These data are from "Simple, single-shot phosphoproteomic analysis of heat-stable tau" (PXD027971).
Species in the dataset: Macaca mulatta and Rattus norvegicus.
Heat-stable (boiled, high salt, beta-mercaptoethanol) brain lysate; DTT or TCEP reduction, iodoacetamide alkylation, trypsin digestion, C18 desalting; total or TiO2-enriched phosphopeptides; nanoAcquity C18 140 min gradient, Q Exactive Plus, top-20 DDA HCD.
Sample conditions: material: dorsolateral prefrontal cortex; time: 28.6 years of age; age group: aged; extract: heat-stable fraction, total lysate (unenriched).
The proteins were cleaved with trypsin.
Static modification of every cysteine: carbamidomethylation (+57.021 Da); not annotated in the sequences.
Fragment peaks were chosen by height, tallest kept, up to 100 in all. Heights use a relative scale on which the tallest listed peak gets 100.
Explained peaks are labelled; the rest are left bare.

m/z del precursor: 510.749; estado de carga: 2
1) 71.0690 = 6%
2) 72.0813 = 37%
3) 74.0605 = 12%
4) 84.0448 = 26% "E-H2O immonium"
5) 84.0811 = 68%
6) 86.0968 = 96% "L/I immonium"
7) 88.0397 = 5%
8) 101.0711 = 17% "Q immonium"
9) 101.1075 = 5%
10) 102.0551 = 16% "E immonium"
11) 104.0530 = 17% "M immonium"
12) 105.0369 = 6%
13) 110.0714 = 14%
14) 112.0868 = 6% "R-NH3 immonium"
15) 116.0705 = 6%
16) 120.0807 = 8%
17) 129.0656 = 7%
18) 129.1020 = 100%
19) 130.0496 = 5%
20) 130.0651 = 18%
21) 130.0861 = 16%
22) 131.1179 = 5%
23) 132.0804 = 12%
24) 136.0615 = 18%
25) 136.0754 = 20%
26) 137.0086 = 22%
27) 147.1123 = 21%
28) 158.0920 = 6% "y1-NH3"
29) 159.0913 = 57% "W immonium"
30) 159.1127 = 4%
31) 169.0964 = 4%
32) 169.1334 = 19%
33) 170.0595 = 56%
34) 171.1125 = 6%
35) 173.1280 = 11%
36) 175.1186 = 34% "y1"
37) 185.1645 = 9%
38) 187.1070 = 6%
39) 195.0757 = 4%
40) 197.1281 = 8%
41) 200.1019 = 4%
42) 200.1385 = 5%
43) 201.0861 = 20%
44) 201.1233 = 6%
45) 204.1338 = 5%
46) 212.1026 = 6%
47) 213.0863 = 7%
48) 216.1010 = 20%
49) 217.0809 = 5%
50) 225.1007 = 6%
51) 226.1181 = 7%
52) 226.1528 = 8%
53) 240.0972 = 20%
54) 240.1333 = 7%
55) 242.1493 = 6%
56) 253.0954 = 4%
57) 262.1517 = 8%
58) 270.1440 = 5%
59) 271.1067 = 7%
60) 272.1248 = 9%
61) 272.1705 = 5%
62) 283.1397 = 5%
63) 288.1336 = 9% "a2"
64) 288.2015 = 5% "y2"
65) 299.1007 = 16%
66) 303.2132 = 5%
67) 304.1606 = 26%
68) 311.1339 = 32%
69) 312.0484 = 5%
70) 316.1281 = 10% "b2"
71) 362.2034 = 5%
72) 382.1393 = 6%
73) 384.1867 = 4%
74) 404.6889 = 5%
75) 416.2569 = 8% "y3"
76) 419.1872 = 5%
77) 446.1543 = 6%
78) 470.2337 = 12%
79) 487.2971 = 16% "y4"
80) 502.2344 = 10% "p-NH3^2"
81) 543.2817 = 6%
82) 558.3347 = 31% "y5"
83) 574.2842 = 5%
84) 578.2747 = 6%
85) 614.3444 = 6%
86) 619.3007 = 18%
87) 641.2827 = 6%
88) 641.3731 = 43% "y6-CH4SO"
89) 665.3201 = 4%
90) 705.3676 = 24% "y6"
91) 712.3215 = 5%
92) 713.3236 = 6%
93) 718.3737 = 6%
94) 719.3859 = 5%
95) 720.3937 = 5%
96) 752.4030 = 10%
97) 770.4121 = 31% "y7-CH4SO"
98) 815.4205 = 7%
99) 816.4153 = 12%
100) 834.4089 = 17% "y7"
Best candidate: WEM[Oxidation]AAQLR [confident, 99%]
Molecular formula: C44H69N13O13S
Theoretical neutral mass: 1019.4859 Da
Bonds covered: 7 of 7
Observed mass: 1019.483 Da
Residues the ladder does not order: none
Likely interfering peptide: SPQAQEAPVSIDER/3 at m/z 509.59, with y2 304.1606; b4 384.1867; y3 419.1872; y5 619.3007; b6 641.2827; b7 712.3215; y6 718.3737; y7 815.4205